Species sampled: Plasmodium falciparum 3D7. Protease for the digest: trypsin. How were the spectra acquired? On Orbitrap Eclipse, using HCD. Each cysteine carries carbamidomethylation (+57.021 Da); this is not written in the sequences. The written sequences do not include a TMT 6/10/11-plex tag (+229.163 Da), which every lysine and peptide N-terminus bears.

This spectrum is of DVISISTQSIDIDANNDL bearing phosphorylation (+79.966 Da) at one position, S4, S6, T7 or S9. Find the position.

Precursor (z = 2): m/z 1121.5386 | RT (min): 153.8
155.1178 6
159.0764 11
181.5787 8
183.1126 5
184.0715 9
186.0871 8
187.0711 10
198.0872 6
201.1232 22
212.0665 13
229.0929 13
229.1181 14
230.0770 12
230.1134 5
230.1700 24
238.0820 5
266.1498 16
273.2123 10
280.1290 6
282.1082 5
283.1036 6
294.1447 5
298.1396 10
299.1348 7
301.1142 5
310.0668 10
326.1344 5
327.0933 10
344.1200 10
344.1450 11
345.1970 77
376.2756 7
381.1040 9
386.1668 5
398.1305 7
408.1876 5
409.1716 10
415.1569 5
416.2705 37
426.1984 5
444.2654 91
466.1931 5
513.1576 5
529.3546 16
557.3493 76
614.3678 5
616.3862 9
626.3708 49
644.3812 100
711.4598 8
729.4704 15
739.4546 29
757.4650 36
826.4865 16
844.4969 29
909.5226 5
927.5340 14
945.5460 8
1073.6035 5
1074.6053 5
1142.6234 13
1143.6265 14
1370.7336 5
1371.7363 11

S9 accounts for b7 at 945.5460 and b8 at 1073.6035, which T7 cannot do. Judged by b6 at 844.4969, b7 at 945.5460 and b8 at 1073.6035, the fit is to S9 and not to S6. Putting the modification on S9 matches b4 at 644.3812, b5 at 757.4650 and b6 at 844.4969; putting it on S4 does not. The peptide is DVISISTQS[+79.9663]IDIDANNDL, with the modification on S9.

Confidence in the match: 99%
Interpreted peaks: 345.1970 = b1; 444.2654 = b2; 557.3493 = b3; 644.3812 = b4; 757.4650 = b5; 844.4969 = b6; 945.5460 = b7; 1073.6035 = b8; 229.1181 = y2-H2O; 344.1450 = y3-NH3; 626.3708 = b4-H2O; 739.4546 = b5-H2O; 826.4865 = b6-H2O; 927.5340 = b7-H2O; 1142.6234 = b9-H3PO4; 1370.7336 = b11-H3PO4; 416.2705 = a2; 529.3546 = a3; 616.3862 = a4; 729.4704 = a5; 159.0764 = int. DA-CO; 183.1126 = int. IS-H2O; 186.0871 = int. AN; 187.0711 = int. DA; 201.1232 = int. IS; 229.0929 = int. NN; 230.0770 = int. ND; 230.1134 = int. TQ; 301.1142 = int. DAN; 344.1200 = int. NND; 415.1569 = int. DANN; 230.1700 = whole tag; 1074.6053 = b8 M+1; 1143.6265 = b9-H3PO4 M+1